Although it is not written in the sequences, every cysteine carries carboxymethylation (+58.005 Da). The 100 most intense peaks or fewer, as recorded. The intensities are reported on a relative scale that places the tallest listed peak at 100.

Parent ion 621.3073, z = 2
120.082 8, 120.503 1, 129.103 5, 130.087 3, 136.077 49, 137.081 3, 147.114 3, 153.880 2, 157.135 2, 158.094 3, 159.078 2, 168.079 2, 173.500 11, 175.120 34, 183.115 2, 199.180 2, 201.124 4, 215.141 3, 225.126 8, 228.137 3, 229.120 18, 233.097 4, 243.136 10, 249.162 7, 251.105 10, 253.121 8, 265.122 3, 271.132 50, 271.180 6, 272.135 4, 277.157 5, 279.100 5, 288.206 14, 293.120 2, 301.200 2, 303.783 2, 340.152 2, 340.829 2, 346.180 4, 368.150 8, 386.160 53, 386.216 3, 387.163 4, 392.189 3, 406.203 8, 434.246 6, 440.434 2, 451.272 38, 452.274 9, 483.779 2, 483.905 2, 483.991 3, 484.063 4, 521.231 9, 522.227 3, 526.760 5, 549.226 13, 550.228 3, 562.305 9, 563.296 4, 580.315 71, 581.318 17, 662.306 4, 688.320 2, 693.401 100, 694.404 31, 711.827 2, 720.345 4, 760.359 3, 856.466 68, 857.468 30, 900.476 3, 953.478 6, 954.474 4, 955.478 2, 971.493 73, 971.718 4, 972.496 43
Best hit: [Formyl]-EIDYLEYLR
Confidence: good, 90%
Mods: formylation on the N-terminus
Calculated mass: 1240.5976 Da
Precursor error: +2.0 ppm
Bonds covered: 7 of 8
Observed mass: 1240.600 Da
Ions assigned:
175.120,y1+
288.206,y2+
451.272,y3+
580.315,y4+
693.401,y5+
856.466,y6+
971.493,y7+
271.132,b2+
386.160,b3+
549.226,b4+
662.306,b5+
158.094,y1-NH3+
271.180,y2-NH3+
434.246,y3-NH3+
562.305,y4-H2O+
953.478,y7-H2O+
253.121,b2-H2O+
368.150,b3-H2O+
243.136,a2+
521.231,a4+
201.124,int(ID-CO)
229.120,int(ID)
249.162,int(YL-CO)
251.105,int(DY-CO)
277.157,int(YL)
279.100,int(DY)
392.189,int(IDY)
406.203,int(YLE)
136.077,Imm-Y
137.081,Imm-Y 13C
272.135,b2+ 13C
387.163,b3+ 13C
452.274,y3+ 13C
550.228,b4+ 13C
581.318,y4+ 13C
694.404,y5+ 13C
857.468,y6+ 13C
954.474,y7-H2O+ 13C
955.478,y7-H2O+ 13C2
972.496,y7+ 13C

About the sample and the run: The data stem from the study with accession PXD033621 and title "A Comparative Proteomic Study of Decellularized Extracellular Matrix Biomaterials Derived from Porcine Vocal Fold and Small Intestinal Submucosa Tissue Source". Sample species: Sus scrofa. Conditions of this sample: material: small intestinal submucosa; treatment: decellularized (commercial). For digestion, trypsin was used. Analysis was carried out on Orbitrap Fusion.